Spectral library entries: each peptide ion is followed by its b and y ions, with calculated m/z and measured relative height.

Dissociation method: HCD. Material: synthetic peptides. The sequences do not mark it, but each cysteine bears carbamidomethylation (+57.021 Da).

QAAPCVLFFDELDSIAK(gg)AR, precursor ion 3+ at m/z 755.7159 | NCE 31
```text
175.119  11% <y1>;
200.103  26% <b2>;
246.156  18% <y2>;
271.140  29% <b3>;
368.193  3% <b4>;
488.294  30% <y3>;
494.283  3% <y8++>;
528.224  3% <b5>;
559.331  95% <y4>;
627.292  17% <b6>;
672.415  24% <y5>;
689.852  6% <y11++>;
740.376  22% <b7>;
759.447  58% <y6>;
763.386  5% <y12++>;
819.928  6% <y13++>;
874.474  100% <y7>;
887.444  15% <b8>;
949.477  7% <y15++>;
987.558  27% <y8>;
998.004  30% <y16++>;
1033.522  7% <y17++>;
1034.513  9% <b9>;
1116.601  14% <y9>;
1231.628  22% <y10>;
1278.582  5% <b11>;
1378.696  16% <y11>;
1525.765  10% <y12>
```

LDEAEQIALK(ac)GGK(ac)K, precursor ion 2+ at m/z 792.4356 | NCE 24
```text
147.113  8% <y1>;
229.118  15% <b2>;
317.218  5% <y2>;
358.161  14% <b3>;
374.240  8% <y3>;
429.198  14% <b4>;
431.261  55% <y4>;
558.241  13% <b5>;
578.340  2% <y10++>;
601.367  36% <y5>;
613.859  2% <y11++>;
678.380  6% <y12++>;
686.299  25% <b6>;
714.451  33% <y6>;
735.894  1% <y13++>;
785.488  100% <y7>;
799.383  24% <b7>;
870.420  17% <b8>;
898.572  46% <y8>;
983.504  10% <b9>;
1026.631  40% <y9>;
1153.610  12% <b10>;
1155.673  27% <y10>;
1210.631  3% <b11>;
1226.710  14% <y11>;
1355.753  4% <y12>;
1437.758  5% <b13>;
1470.780  1% <y13>
```

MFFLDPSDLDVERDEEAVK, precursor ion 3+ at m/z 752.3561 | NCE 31
```text
147.113  12% <y1>;
246.181  6% <y2>;
279.116  32% <b2>;
317.218  4% <y3>;
426.185  17% <b3>;
446.261  3% <y4>;
537.775  2% <y9++>;
575.304  3% <y5>;
651.830  6% <y11++>;
654.296  1% <b5>;
709.344  2% <y12++>;
801.386  100% <y14++>;
846.432  2% <y7>;
858.900  27% <y15++>;
915.442  19% <y16++>;
975.474  2% <y8>;
988.976  25% <y17++>;
1062.510  5% <y18++>;
1074.543  4% <y9>;
1189.570  3% <y10>;
1302.654  2% <y11>;
1504.713  1% <y13>;
1601.765  3% <y14>
```

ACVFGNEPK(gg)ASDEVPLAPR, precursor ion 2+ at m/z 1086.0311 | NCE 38
```text
175.119  15% <y1>;
232.075  70% <b2>;
272.172  36% <y2>;
331.143  25% <b3>;
343.209  14% <y3>;
456.293  5% <y4>;
553.346  98% <y5>;
648.849  3% <y11++>;
652.414  32% <y6>;
697.375  23% <y12++>;
778.319  7% <b7>;
781.457  50% <y7>;
896.484  14% <y8>;
983.516  47% <y9>;
1054.553  52% <y10>;
1296.691  10% <y11>;
1393.743  100% <y12>;
1522.786  11% <y13>;
1636.829  6% <y14>;
1693.850  13% <y15>;
1840.919  5% <y16>
```

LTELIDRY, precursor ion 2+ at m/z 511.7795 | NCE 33
```text
182.081  5% <y1>;
215.139  31% <b2>;
283.650  3% <y4++>;
338.182  22% <y2>;
344.182  14% <b3>;
453.209  31% <y3>;
457.266  4% <b4>;
566.293  60% <y4>;
679.377  68% <y5>;
808.420  100% <y6>;
841.478  2% <b7>;
909.468  52% <y7>
```

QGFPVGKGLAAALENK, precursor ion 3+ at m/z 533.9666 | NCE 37
```text
147.113  30% <y1>;
186.087  39% <b2>;
261.156  100% <y2>;
333.156  53% <b3>;
390.198  40% <y3>;
503.282  58% <y4>;
507.801  5% <y10++>;
536.311  25% <y11++>;
574.320  61% <y5>;
585.846  22% <y12++>;
634.372  37% <y13++>;
645.357  65% <y6>;
716.394  68% <y7>;
829.478  17% <y8>;
886.499  69% <y9>;
1014.594  4% <y10>;
1071.616  34% <y11>
```

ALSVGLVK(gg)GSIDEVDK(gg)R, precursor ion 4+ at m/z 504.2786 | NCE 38
```text
175.119  19% <y1>;
185.128  32% <b2>;
209.132  1% <y2++>;
272.160  8% <b3>;
316.180  1% <y4++>;
330.173  2% <y7+++>;
371.229  1% <b4>;
417.257  100% <y2>;
428.250  3% <b5>;
438.215  2% <y6++>;
532.284  70% <y3>;
541.334  2% <b6>;
631.352  45% <y4>;
687.852  20% <y10++>;
737.386  8% <y11++>;
760.395  37% <y5>;
793.928  3% <y12++>;
822.439  3% <y13++>;
875.422  64% <y6>;
988.506  13% <y7>;
1075.538  19% <y8>;
1132.559  62% <y9>;
1374.697  9% <y10>
```

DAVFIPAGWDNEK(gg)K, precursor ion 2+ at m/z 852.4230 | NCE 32
```text
147.113  2% <y1>;
187.071  19% <b2>;
286.140  99% <b3>;
389.251  8% <y2>;
433.208  36% <b4>;
518.293  6% <y3>;
546.292  3% <b5>;
579.781  17% <y9++>;
632.336  14% <y4>;
636.323  2% <y10++>;
747.363  8% <y5>;
933.442  4% <y6>;
990.464  14% <y7>;
1061.501  8% <y8>;
1158.554  100% <y9>;
1271.638  7% <y10>;
1418.706  3% <y11>
```